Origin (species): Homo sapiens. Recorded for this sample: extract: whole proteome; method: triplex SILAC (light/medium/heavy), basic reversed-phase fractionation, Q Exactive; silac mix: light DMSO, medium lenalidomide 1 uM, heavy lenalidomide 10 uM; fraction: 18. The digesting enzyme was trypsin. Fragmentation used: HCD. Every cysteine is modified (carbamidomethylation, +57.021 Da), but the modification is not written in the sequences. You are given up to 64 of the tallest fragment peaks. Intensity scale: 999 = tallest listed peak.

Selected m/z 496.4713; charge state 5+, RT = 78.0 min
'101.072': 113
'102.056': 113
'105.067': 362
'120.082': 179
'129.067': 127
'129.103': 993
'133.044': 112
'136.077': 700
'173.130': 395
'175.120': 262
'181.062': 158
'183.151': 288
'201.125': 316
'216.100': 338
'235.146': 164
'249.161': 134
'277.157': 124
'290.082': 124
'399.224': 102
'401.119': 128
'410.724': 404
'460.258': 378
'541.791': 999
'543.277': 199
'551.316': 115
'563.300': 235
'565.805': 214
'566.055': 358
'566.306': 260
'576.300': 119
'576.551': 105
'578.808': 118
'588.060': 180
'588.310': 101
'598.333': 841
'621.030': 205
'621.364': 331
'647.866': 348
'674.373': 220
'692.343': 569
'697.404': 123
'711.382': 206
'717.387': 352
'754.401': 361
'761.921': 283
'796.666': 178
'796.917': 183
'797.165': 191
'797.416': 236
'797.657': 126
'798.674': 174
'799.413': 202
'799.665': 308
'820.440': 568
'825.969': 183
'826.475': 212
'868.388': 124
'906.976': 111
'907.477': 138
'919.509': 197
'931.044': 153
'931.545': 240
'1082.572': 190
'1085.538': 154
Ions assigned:
541.791: y8(2+)
598.333: y9(2+)
136.077: imm. Y
692.343: y5
820.440: y6
410.724: y6(2+)
173.130: a2
460.258: y7(2+)
717.387: y17(3+)
647.866: y10(2+)
216.100: internal SQ
621.364: y15(3+) isotope
201.125: b2
761.921: y12(2+)
175.120: y1
931.545: y15(2+) isotope
563.300: y4
674.373: y16(3+)
826.475: y13(2+) isotope
621.030: y15(3+)
543.277: b9(2+)
919.509: y7
1082.572: y8
825.969: y13(2+)
1085.538: b9
931.044: y15(2+)
249.161: internal LY-CO
277.157: internal LY
290.082: internal EC
697.404: y11(2+)
101.072: imm. Q
102.056: imm. E
133.044: imm. C(cam)
399.224: y9(3+)
Putative peptide: LSQECPIKEVVLYVKEEMKR (firm)
Chemical formula: C109H184N28O33S2
Bonds covered: 15 of 19
Protein's organism: Homo sapiens
Observed mass: 2477.320 Da
Residues the ladder does not order: L1-S2, P6-I7, E17-K19